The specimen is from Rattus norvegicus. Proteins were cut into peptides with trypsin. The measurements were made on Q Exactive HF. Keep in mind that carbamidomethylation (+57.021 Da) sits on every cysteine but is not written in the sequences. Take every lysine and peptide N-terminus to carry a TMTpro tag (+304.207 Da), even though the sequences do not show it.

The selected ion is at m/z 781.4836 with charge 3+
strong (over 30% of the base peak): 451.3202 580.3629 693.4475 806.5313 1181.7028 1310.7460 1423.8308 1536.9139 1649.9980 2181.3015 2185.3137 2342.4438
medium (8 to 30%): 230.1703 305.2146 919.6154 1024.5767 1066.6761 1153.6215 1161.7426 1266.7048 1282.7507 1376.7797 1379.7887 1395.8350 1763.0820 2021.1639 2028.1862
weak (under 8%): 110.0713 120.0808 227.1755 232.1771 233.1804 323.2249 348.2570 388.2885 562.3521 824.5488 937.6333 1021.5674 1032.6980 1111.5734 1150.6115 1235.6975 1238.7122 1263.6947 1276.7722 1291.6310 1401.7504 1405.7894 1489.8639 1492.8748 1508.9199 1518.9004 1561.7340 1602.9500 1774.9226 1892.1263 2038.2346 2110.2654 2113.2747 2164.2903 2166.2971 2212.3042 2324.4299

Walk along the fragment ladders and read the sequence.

The neutral mass calculated from the precursor m/z 781.4836 and charge 3+ is 2341.429 Da.

From the C-terminus, the y series, with water plus one proton (19.018) as its origin:
y1 451.3202: +432.3024 = K(+304.21)
y2 580.3629: +129.0427 = E
y3 693.4475: +113.0846 = L/I
y4 806.5313: +113.0838 = L/I
y5 919.6154: +113.0841 = L/I
y6 1032.6980: +113.0826 = L/I
y7 1161.7426: +129.0446 = E
y8 1276.7722: +115.0296 = D
y10 1518.9004: +242.1282 = a gap consistent with E + L/I
From the final y ion to the full peptide (MH+): 823.54 = a gap consistent with K(+304.21) + S, after taking off the terminal +304.21

b ions read from the N-terminal end; the starting point is a proton (1.007):
b2 824.5488: +823.5415 = a gap consistent with K(+304.21) + S, after taking off the terminal +304.21
b3 937.6333: +113.0845 = L/I
b4 1066.6761: +129.0428 = E
b5 1181.7028: +115.0267 = D
b6 1310.7460: +129.0432 = E
b7 1423.8308: +113.0848 = L/I
b8 1536.9139: +113.0831 = L/I
b9 1649.9980: +113.0841 = L/I
b10 1763.0820: +113.0840 = L/I
b11 1892.1263: +129.0443 = E
Step from the last b ion to MH+ less water: 432.30 = K(+304.21)

Combined: <gap 823.5415>LEDELLLLEK. These steps give only the mass of each gap. Read L as L or I.

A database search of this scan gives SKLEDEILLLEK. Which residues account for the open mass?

Gap 823.5415 -> (tmtpro)-SK(tmtpro) (823.541)
Total: 2341.429 Da calculated, 2341.429 Da from the precursor.

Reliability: 0.99
Identified fragments: int(IL) at 227.1755; cleaved tag at 305.2146; y1 at 451.3202; y2-H2O at 562.3521; y2 at 580.3629; y3 at 693.4475; y4 at 806.5313; b2 at 824.5488; y5 at 919.6154; b3 at 937.6333; y6 at 1032.6980; b4 at 1066.6761; y7 at 1161.7426; b5 at 1181.7028; y8 at 1276.7722; a6 at 1282.7507; b6 at 1310.7460; a7 at 1395.8350; b7 at 1423.8308; a8 at 1508.9199; y10 at 1518.9004; b8 at 1536.9139; b9 at 1649.9980; b10 at 1763.0820; b11 at 1892.1263; precursor at 2342.4438